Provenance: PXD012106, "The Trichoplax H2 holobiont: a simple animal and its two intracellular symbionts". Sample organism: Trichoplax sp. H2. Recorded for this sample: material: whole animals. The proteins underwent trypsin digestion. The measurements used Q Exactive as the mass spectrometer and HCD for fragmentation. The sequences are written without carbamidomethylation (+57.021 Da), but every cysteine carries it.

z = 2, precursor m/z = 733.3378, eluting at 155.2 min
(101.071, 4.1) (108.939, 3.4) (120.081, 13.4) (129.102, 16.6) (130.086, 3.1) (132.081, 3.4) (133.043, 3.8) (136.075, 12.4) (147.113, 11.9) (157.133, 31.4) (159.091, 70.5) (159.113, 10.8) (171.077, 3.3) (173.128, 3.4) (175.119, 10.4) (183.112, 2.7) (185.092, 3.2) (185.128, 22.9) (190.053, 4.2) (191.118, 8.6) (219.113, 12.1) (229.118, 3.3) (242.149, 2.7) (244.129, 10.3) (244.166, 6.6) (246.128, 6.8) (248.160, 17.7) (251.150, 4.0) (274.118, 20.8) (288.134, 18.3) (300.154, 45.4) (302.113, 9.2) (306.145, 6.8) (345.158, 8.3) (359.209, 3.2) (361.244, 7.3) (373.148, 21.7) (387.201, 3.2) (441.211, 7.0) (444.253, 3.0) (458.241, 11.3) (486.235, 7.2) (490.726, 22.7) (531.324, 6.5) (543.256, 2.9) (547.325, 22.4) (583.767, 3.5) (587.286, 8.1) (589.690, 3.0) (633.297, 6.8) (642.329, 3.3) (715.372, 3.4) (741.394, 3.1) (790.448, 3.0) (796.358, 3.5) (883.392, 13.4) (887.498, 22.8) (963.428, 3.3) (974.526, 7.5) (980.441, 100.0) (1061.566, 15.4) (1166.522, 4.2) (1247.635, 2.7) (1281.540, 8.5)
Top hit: AIDWPSYSNQER
Confidence: confident
Other contenders: none found
Formula: C64H92N18O22
Backbone bonds with an ion: 7 of 11
Protein match: Choline/carnitine acyltransferase domain-containing protein (TRIADDRAFT_20587, B3RP88)
Matched peaks:
(101.071, 4.1) [imm Q] (108.939, 3.4) [unknown] (120.081, 13.4) [unknown] (129.102, 16.6) [unknown] (130.086, 3.1) [unknown] (132.081, 3.4) [unknown] (133.043, 3.8) [unknown] (136.075, 12.4) [imm Y] (147.113, 11.9) [unknown] (157.133, 31.4) [a2+] (159.091, 70.5) [imm W] (159.113, 10.8) [unknown] (171.077, 3.3) [unknown] (173.128, 3.4) [unknown] (175.119, 10.4) [y1+] (183.112, 2.7) [unknown] (185.092, 3.2) [internal PS] (185.128, 22.9) [b2+] (190.053, 4.2) [unknown] (191.118, 8.6) [unknown] (219.113, 12.1) [unknown] (229.118, 3.3) [internal ID] (242.149, 2.7) [unknown] (244.129, 10.3) [unknown] (244.166, 6.6) [unknown] (246.128, 6.8) [unknown] (248.160, 17.7) [unknown] (251.150, 4.0) [unknown] (274.118, 20.8) [internal DW-CO] (288.134, 18.3) [unknown] (300.154, 45.4) [b3+] (302.113, 9.2) [internal DW] (306.145, 6.8) [unknown] (345.158, 8.3) [unknown] (359.209, 3.2) [unknown] (361.244, 7.3) [unknown] (373.148, 21.7) [unknown] (387.201, 3.2) [unknown] (441.211, 7.0) [unknown] (444.253, 3.0) [unknown] (458.241, 11.3) [a4+] (486.235, 7.2) [b4+] (490.726, 22.7) [y8++] (531.324, 6.5) [unknown] (543.256, 2.9) [unknown] (547.325, 22.4) [unknown] (583.767, 3.5) [y9++] (587.286, 8.1) [unknown] (589.690, 3.0) [unknown] (633.297, 6.8) [y5+] (642.329, 3.3) [unknown] (715.372, 3.4) [unknown] (741.394, 3.1) [unknown] (790.448, 3.0) [unknown] (796.358, 3.5) [y6+] (883.392, 13.4) [y7+] (887.498, 22.8) [unknown] (963.428, 3.3) [y8-NH3+] (974.526, 7.5) [unknown] (980.441, 100.0) [y8+] (1061.566, 15.4) [unknown] (1166.522, 4.2) [y9+] (1247.635, 2.7) [unknown] (1281.540, 8.5) [y10+]